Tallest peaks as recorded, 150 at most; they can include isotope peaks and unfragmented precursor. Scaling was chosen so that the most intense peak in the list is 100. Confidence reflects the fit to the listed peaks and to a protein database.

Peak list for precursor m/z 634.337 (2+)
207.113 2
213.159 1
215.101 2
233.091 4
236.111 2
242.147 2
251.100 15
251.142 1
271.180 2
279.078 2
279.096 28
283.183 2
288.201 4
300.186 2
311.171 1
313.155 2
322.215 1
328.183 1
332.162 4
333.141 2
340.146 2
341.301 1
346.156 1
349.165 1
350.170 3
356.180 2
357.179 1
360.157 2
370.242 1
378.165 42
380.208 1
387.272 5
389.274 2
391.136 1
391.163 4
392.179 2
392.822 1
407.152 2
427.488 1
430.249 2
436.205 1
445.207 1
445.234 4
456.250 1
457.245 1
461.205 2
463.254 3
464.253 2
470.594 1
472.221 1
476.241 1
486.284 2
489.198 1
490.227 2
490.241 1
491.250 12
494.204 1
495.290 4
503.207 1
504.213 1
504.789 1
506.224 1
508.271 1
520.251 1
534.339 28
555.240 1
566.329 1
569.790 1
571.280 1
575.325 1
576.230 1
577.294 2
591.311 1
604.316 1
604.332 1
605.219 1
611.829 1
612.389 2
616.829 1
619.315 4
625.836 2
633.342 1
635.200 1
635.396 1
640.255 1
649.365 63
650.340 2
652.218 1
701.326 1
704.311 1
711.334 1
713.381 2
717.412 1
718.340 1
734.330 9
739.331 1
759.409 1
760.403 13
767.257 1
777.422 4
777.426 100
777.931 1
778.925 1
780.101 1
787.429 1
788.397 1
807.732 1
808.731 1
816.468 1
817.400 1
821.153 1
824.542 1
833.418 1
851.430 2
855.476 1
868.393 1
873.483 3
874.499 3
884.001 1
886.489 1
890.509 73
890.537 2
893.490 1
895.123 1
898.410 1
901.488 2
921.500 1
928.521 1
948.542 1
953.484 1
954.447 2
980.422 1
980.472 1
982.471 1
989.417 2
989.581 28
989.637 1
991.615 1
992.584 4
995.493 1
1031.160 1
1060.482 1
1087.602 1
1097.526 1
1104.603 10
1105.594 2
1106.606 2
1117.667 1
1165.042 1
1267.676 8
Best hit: YDVIQDFVIR 99%
Mods: none; Share of listed intensity explained: 74%
Assignments:
213.159	VI internal
215.101	DV internal
251.100	a2
271.180	y2-NH3
279.096	b2
288.201	y2
350.170	a3
357.179	IQD internal
360.157	b3-H2O
370.242	y3-NH3
378.165	b3
380.208	y6-H2O^2
387.272	y3
391.163	QDF internal
463.254	a4
486.284	y8-H2O^2
490.227	QDFV internal
491.250	b4
495.290	y8^2
534.339	y4
591.311	a5
619.315	b5
625.836	parent-NH3^2
649.365	y5
734.330	b6
759.409	y6-H2O
760.403	y6-NH3
777.426	y6
873.483	y7-NH3
890.509	y7
980.472	b8
989.581	y8
1104.603	y9

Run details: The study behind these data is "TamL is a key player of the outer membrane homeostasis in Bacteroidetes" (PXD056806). The biological source of the sample is Flavobacterium johnsoniae. Sample details: medium: CYE medium. The sample was digested using trypsin. Instrument of acquisition: timsTOF Pro.